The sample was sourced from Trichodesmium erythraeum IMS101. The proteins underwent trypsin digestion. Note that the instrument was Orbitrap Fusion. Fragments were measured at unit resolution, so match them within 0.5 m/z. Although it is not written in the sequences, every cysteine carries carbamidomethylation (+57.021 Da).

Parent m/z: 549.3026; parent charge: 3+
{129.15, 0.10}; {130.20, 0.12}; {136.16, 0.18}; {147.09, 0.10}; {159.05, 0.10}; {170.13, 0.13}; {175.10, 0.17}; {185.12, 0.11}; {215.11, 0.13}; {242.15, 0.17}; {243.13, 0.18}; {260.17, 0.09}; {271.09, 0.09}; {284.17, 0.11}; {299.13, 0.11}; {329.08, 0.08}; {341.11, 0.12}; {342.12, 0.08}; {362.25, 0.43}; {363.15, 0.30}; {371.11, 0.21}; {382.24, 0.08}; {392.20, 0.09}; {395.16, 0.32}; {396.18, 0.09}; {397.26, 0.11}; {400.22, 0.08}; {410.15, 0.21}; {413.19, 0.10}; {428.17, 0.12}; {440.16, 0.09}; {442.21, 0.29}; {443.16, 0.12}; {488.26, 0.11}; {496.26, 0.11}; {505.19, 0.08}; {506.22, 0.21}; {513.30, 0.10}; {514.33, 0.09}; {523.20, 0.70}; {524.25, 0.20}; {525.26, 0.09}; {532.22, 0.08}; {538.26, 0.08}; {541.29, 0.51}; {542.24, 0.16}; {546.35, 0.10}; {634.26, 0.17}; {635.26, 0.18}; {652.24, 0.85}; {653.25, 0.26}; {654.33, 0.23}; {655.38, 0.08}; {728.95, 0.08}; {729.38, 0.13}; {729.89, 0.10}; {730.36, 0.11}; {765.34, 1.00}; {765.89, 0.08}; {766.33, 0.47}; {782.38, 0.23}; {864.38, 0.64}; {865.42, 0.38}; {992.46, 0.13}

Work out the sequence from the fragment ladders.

In neutral form, the 3+ precursor at m/z 549.3026 has a mass of 1644.886 Da.

y fragments, read from the C-terminus, starting with one water and one proton (19.018):
y1 175.10: +156.08 = R
y3 395.16: +220.06 = perhaps G + Y (order unknown)
y4 523.20: +128.04 = K/Q
y5 652.24: +129.04 = E
y6 765.34: +113.10 = L/I
y7 864.38: +99.04 = V
y8 992.46: +128.08 = K/Q
Subtract the last y ion from the whole peptide (MH+): 653.43 = a gap that this step does not resolve

b series, reading in from the N-terminus, initial value a proton (1.007):
b2 243.13: +242.12 = perhaps E + L/I, or K/Q + N (order unknown)
b3 371.11: +127.98 = K/Q
b4 442.21: +71.10 = A
b5 541.29: +99.08 = V
b7 782.38: +241.09 = perhaps K/Q + L/I (order unknown)

From b 541.29, y 992.46 and the neutral mass: 113.15 = L/I

Partial sequence: [242.12 Da](K/Q)AVL(K/Q)VLE(K/Q)[220.06 Da]R. L = Leu or Ile.

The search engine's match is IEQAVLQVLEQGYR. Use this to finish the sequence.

242.12: IE, 242.127 by calculation
220.06: GY, 220.085 by calculation
Its calculated mass is 1644.884 Da, and the precursor gives 1644.886.

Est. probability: 0.99
Peak identities: imm(Y) (136.16); y1 (175.10); a2 (215.11); b2 (243.13); b3 (371.11); b7(2+) (392.20); y3 (395.16); y3 13C (396.18); b4 (442.21); b4 13C (443.16); y4-H2O (505.19); y4-NH3 (506.22); a5 (513.30); y4 (523.20); b5 (541.29); b5 13C (542.24); y5-H2O (634.26); y5-NH3 (635.26); y5 (652.24); y5 13C (653.25); y6 (765.34); b7 (782.38); y7 (864.38); y7 13C (865.42); y8 (992.46)